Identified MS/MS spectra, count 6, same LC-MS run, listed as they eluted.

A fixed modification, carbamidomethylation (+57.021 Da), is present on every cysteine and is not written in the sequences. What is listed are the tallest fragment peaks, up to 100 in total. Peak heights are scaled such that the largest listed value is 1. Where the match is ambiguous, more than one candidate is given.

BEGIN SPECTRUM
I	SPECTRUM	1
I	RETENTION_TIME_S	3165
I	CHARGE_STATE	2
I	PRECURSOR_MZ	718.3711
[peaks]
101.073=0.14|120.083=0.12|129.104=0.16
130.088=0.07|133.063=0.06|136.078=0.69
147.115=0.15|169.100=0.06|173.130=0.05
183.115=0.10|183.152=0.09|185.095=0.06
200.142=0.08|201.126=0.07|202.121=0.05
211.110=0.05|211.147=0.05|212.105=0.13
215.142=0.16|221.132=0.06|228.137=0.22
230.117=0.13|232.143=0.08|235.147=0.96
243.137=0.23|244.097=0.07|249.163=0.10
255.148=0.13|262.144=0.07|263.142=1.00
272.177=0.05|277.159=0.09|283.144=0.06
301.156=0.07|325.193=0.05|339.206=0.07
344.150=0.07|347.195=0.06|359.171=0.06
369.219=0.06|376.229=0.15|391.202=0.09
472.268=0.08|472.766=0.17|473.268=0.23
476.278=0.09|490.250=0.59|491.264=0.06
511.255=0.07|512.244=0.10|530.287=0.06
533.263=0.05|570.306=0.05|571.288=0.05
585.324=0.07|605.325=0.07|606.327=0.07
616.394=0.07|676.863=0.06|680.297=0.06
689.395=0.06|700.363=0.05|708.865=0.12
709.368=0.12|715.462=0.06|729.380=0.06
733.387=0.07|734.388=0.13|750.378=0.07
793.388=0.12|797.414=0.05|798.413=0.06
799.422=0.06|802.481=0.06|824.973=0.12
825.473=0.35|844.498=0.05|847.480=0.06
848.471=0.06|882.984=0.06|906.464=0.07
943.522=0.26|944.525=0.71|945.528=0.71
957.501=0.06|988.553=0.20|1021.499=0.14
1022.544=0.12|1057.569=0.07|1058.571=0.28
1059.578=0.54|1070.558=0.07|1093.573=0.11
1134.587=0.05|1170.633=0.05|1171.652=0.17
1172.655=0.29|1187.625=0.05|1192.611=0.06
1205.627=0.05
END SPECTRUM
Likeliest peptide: QTALDILM[Oxidation]ADAEK isolated at M+1
Confidence: high, 90%
Next best: nothing close
PTMs: oxidation on M8
Calculated mass: 1433.7072 Da
Share of listed intensity explained: 15%
Bonds covered: 9 of 12
Fragment assignments: 147.115 [y1 +K], 347.195 [y3 +AE], 533.263 [y5 +AD], 680.297 [y6 +M[Oxidation]], 793.388 [y7 +L], 906.464 [y8 +I], 1021.499 [y9 +D], 511.255 [y9(2+)], 1134.587 [y10 +L], 1205.627 [y11 +A], 230.117 [b2 +QT], 301.156 [b3 +A], 129.104 [y1-H2O], 130.088 [y1-NH3], 957.501 [y9-CH4SO], 1187.625 [y11-H2O], 212.105 [b2-H2O], 283.144 [b3-H2O], 512.244 [b5-NH3], 101.073 [a1], 202.121 [a2], 708.865 [prec-H2O(2+)], 709.368 [prec-H2O(2+) iso1]

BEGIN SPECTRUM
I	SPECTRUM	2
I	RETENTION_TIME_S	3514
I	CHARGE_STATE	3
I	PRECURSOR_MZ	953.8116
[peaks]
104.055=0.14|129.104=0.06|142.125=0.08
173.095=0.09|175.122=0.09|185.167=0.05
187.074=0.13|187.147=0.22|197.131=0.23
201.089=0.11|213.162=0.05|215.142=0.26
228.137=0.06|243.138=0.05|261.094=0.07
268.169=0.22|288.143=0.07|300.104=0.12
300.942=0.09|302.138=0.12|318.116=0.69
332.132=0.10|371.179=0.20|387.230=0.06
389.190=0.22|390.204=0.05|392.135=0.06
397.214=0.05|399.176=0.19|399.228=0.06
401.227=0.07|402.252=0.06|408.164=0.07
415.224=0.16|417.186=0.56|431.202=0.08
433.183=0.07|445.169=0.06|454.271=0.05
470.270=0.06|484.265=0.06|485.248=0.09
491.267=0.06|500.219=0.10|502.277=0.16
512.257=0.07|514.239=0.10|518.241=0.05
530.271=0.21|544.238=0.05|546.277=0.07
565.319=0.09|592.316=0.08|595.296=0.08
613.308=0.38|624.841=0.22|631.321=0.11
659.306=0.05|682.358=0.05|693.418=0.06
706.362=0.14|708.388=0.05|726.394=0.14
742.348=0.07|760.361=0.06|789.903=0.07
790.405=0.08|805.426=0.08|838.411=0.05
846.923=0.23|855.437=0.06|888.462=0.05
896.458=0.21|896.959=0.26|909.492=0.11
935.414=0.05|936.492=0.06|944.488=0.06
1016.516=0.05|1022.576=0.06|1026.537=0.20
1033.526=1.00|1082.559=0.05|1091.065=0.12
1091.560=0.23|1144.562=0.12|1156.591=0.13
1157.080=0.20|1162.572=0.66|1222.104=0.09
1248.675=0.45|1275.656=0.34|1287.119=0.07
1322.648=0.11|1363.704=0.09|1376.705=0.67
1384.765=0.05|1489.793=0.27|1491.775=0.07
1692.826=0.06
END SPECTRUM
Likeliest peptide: LTAEMMEFLVNSQDPELSEKYNLR isolated at M+2
Confidence: very high, 99%
Next best: nothing close
PTMs: none
Calculated mass: 2856.3674 Da
Share of listed intensity explained: 35%
Bonds covered: 17 of 23
Fragment assignments: 175.122 [y1 +R], 402.252 [y3 +NL], 565.319 [y4 +Y], 693.418 [y5 +K], 909.492 [y7 +SE], 1022.576 [y8 +L], 1248.675 [y10 +PE], 624.841 [y10(2+)], 1363.704 [y11 +D], 682.358 [y11(2+)], 1491.775 [y12 +Q], 789.903 [y13(2+) +S], 846.923 [y14(2+) +N], 896.458 [y15(2+) +V], 1026.537 [y17(2+) +FL], 1091.065 [y18(2+) +E], 1156.591 [y19(2+) +M], 1222.104 [y20(2+) +M], 215.142 [b2 +LT], 415.224 [b4 +AE], 805.426 [y6-NH3], 838.411 [y14-NH3(2+)], 944.488 [y16-NH3(2+)], 197.131 [b2-H2O], 268.169 [b3-H2O], 397.214 [b4-H2O], 935.414 [b8-H2O], 187.147 [a2], 387.230 [a4], 302.138 [int(TAE)], 332.132 [int(AEM)], 390.204 [int(EFL)], 392.135 [int(EMM)], 408.164 [int(MEF)], 433.183 [int(TAEM)], 104.055 [Imm-M], 790.405 [y13(2+) iso1], 896.959 [y15(2+) iso1], 1091.560 [y18(2+) iso1]

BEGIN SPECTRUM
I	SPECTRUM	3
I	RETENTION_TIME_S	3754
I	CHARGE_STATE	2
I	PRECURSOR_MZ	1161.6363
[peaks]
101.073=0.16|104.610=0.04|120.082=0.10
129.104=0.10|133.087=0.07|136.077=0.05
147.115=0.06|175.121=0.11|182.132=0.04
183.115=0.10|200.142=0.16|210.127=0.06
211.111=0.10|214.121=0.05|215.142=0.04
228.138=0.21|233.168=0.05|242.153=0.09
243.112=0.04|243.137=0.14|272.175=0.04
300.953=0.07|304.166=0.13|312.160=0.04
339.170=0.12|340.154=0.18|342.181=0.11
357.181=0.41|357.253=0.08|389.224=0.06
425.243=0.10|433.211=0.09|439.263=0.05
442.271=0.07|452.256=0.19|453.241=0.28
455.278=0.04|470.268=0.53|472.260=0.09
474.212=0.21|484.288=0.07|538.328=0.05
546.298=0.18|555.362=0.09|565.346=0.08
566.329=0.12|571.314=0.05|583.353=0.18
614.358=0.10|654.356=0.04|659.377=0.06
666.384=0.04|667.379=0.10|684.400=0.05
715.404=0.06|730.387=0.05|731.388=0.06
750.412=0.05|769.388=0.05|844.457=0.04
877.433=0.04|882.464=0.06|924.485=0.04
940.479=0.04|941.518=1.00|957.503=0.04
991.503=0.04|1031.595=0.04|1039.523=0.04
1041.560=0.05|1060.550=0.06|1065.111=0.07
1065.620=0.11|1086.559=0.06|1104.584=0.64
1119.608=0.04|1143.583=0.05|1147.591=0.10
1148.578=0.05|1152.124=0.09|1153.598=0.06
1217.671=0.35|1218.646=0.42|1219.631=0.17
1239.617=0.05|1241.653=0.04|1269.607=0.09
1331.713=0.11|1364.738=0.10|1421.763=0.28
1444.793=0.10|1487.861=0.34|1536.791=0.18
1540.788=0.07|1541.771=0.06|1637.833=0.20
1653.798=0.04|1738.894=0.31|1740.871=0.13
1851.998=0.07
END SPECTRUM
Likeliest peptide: QVELITTDGFLYPNAILEER isolated at M+1
Confidence: high, 90%
Next best: nothing close
PTMs: none
Calculated mass: 2320.1951 Da
Share of listed intensity explained: 62%
Bonds covered: 17 of 19
Fragment assignments: 175.121 [y1 +R], 304.166 [y2 +E], 433.211 [y3 +E], 546.298 [y4 +L], 659.377 [y5 +I], 844.457 [y7 +NA], 941.518 [y8 +P], 1104.584 [y9 +Y], 1217.671 [y10 +L], 1364.738 [y11 +F], 1421.763 [y12 +G], 1536.791 [y13 +D], 1637.833 [y14 +T], 1738.894 [y15 +T], 228.138 [b2 +QV], 357.181 [b3 +E], 470.268 [b4 +L], 583.353 [b5 +I], 684.400 [b6 +T], 957.503 [b9 +TDG], 924.485 [y8-NH3], 210.127 [b2-H2O], 211.111 [b2-NH3], 339.170 [b3-H2O], 340.154 [b3-NH3], 452.256 [b4-H2O], 453.241 [b4-NH3], 565.346 [b5-H2O], 566.329 [b5-NH3], 667.379 [b6-NH3], 882.464 [b8-H2O], 940.479 [b9-NH3], 1086.559 [b10-H2O], 101.073 [a1], 200.142 [a2], 442.271 [a4], 555.362 [a5], 1152.124 [prec-H2O(2+)], 215.142 [int(IT)], 243.137 [int(EL)], 120.082 [Imm-F], 136.077 [Imm-Y]

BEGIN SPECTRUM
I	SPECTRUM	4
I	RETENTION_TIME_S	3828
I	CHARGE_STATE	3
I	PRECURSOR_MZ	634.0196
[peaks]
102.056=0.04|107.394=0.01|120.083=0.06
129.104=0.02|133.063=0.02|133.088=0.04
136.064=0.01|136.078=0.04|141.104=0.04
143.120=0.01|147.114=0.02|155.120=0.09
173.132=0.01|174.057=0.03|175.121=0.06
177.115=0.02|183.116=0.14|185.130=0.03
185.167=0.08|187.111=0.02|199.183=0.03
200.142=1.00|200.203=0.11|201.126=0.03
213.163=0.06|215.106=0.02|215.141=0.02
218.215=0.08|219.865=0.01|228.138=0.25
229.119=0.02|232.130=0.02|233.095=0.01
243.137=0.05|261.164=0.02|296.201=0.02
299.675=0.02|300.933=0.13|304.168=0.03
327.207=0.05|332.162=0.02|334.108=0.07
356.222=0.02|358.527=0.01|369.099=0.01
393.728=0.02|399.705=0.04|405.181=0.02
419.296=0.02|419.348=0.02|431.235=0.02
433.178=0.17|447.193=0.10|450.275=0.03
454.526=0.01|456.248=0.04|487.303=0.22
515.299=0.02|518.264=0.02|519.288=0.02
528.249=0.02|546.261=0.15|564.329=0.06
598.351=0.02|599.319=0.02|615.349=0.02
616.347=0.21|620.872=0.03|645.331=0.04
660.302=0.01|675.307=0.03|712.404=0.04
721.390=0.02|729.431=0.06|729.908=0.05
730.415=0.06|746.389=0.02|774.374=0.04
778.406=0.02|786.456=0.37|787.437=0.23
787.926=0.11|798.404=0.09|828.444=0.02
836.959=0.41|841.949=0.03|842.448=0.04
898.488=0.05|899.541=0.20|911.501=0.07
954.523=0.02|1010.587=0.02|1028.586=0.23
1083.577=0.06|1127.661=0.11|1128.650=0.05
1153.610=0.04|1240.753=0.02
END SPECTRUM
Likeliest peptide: NIVDW[Dioxidation]LVELGIEPSKR
Confidence: high, 90%
Next best: nothing close
PTMs: dioxidation on W5
Calculated mass: 1899.0102 Da
Precursor error: +14.1 ppm
Share of listed intensity explained: 67%
Bonds covered: 12 of 15
Fragment assignments: 175.121 [y1 +R], 487.303 [y4 +PSK], 616.347 [y5 +E], 729.431 [y6 +I], 786.456 [y7 +G], 393.728 [y7(2+)], 899.541 [y8 +L], 450.275 [y8(2+)], 1028.586 [y9 +E], 1127.661 [y10 +V], 564.329 [y10(2+)], 1240.753 [y11 +L], 620.872 [y11(2+)], 729.908 [y12(2+) +W[Dioxidation]], 836.959 [y14(2+) +VD], 228.138 [b2 +NI], 327.207 [b3 +V], 660.302 [b5 +DW[Dioxidation]], 599.319 [y5-NH3], 299.675 [y5-H2O(2+)], 712.404 [y6-NH3], 1010.587 [y9-H2O], 721.390 [y12-NH3(2+)], 828.444 [y14-NH3(2+)], 1153.610 [b10-H2O], 200.142 [a2], 185.167 [int(IV-CO)], 187.111 [int(VD-CO)], 201.126 [int(VE-CO)], 213.163 [int(IV)], 215.106 [int(VD)], 215.141 [int(EL-CO)], 229.119 [int(VE)], 243.137 [int(EL)], 304.168 [int(W[Dioxidation]L-CO)], 332.162 [int(W[Dioxidation]L)], 334.108 [int(DW[Dioxidation])], 431.235 [int(W[Dioxidation]LV)], 433.178 [int(VDW[Dioxidation])], 447.193 [int(DW[Dioxidation]L)], 546.261 [int(IVDW[Dioxidation])], 102.056 [Imm-E], 730.415 [y12(2+) iso1]

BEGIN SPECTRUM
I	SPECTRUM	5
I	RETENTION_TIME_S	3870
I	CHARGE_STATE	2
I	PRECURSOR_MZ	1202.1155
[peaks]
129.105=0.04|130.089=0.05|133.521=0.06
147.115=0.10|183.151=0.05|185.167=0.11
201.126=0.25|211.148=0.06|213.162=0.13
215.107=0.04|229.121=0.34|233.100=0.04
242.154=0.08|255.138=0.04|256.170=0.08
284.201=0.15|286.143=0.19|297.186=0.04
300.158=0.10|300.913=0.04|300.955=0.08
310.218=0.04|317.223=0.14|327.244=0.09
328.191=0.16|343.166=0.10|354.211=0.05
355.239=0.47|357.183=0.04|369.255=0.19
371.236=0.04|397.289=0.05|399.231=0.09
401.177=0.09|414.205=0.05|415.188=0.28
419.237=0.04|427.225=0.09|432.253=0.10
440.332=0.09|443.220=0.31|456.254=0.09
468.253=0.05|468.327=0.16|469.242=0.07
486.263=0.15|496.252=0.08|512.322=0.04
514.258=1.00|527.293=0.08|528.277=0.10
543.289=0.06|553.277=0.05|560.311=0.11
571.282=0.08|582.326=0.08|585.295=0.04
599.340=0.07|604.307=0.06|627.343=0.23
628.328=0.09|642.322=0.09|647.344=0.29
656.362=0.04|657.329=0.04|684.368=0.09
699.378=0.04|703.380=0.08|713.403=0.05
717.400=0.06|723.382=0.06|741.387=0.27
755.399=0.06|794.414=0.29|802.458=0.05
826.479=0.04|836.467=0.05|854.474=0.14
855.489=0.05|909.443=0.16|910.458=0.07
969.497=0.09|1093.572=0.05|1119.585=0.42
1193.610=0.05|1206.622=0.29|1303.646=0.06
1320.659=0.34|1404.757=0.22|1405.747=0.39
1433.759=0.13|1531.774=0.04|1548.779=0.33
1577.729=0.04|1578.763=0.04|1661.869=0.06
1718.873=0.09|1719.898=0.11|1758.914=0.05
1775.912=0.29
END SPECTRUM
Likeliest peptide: DIVDAIGGIDINSPLDFSQDGIK isolated at M+1
Confidence: high, 90%
Next best: nothing close
PTMs: none
Calculated mass: 2401.2013 Da
Share of listed intensity explained: 63%
Bonds covered: 19 of 22
Fragment assignments: 147.115 [y1 +K], 317.223 [y3 +GI], 432.253 [y4 +D], 560.311 [y5 +Q], 647.344 [y6 +S], 794.414 [y7 +F], 909.443 [y8 +D], 1119.585 [y10 +PL], 1206.622 [y11 +S], 1320.659 [y12 +N], 1433.759 [y13 +I], 1548.779 [y14 +D], 1661.869 [y15 +I], 1718.873 [y16 +G], 1775.912 [y17 +G], 229.121 [b2 +DI], 328.191 [b3 +V], 443.220 [b4 +D], 514.258 [b5 +A], 627.343 [b6 +I], 684.368 [b7 +G], 741.387 [b8 +G], 854.474 [b9 +I], 969.497 [b10 +D], 129.105 [y1-H2O], 130.089 [y1-NH3], 543.289 [y5-NH3], 1303.646 [y12-NH3], 496.252 [b5-H2O], 723.382 [b8-H2O], 836.467 [b9-H2O], 201.126 [a2], 486.263 [a5], 826.479 [a9], 183.151 [int(PL-CO)], 185.167 [int(IV-CO)], 211.148 [int(PL)], 213.162 [int(IV)], 215.107 [int(VD)], 242.154 [int(AIG)], 286.143 [int(VDA)], 300.158 [int(DAI)], 343.166 [int(DIN)], 357.183 [int(DAIG)], 399.231 [int(IVDA)], 414.205 [int(QDGI)], 456.254 [int(IDIN)]

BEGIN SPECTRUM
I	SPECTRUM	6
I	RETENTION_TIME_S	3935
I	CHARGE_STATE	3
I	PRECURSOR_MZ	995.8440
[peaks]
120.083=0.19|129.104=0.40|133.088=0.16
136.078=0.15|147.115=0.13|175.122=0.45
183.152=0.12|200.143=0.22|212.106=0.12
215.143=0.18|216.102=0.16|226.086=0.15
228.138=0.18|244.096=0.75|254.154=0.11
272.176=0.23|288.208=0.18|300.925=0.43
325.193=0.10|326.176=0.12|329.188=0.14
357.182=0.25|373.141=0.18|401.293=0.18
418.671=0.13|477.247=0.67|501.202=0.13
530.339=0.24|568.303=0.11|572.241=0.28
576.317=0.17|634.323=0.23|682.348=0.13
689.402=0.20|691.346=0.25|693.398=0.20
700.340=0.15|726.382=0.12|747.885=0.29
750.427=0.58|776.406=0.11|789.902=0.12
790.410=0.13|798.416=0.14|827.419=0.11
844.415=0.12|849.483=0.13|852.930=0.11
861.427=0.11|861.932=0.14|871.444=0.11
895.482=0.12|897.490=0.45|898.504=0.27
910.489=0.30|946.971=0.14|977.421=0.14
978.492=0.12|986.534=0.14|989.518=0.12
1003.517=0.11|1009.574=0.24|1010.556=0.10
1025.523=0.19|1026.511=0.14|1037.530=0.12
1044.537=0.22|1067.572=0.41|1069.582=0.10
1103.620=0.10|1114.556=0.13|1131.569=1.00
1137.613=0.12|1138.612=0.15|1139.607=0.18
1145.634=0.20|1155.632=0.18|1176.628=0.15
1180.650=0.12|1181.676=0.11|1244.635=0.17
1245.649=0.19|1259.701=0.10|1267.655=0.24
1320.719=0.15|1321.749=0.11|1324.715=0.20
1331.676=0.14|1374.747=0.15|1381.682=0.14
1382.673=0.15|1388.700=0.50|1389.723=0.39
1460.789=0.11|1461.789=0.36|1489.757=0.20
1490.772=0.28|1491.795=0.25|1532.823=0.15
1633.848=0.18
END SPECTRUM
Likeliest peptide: NEEQAKPIDLENLTGSISM[Oxidation]FGYELIR isolated at M+2
Confidence: very high, 99%
Next best: nothing close
PTMs: oxidation on M19
Calculated mass: 2982.4645 Da
Share of listed intensity explained: 54%
Bonds covered: 21 of 25
Fragment assignments: 175.122 [y1 +R], 288.208 [y2 +I], 401.293 [y3 +L], 530.339 [y4 +E], 693.398 [y5 +Y], 750.427 [y6 +G], 897.490 [y7 +F], 1044.537 [y8 +M[Oxidation]], 1131.569 [y9 +S], 1244.635 [y10 +I], 1331.676 [y11 +S], 1388.700 [y12 +G], 1489.757 [y13 +T], 1037.530 [y18(2+)], 244.096 [b2 +NE], 373.141 [b3 +E], 501.202 [b4 +Q], 572.241 [b5 +A], 700.340 [b6 +K], 910.489 [b8 +PI], 1267.655 [b11 +DLE], 634.323 [b11(2+)], 1381.682 [b12 +N], 691.346 [b12(2+)], 747.885 [b13(2+) +L], 798.416 [b14(2+) +T], 1026.511 [y8-H2O], 1067.572 [y9-CH4SO], 1114.556 [y9-NH3], 1180.650 [y10-CH4SO], 1324.715 [y12-CH4SO], 226.086 [b2-H2O], 682.348 [b12-H2O(2+)], 789.902 [b14-NH3(2+)], 861.427 [b16-H2O(2+)], 861.932 [b16-NH3(2+)], 216.102 [a2], 326.176 [int(PID)], 329.188 [int(NLT)], 357.182 [int(LEN)], 568.303 [int(PIDLE)], 120.083 [Imm-F], 136.078 [Imm-Y], 790.410 [b14-NH3(2+) iso1], 1382.673 [b12 iso1], 1490.772 [y13 iso1]

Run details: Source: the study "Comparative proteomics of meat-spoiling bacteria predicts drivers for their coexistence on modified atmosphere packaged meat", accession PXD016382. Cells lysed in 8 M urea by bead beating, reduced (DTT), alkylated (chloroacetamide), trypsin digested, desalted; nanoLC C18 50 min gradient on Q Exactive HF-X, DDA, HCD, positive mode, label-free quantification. Experimental condition: material: bacterial cells; medium: meat simulation medium; time: exponential growth phase. The proteins underwent trypsin digestion. MS2 spectra: HCD, acquired on Q Exactive HF-X.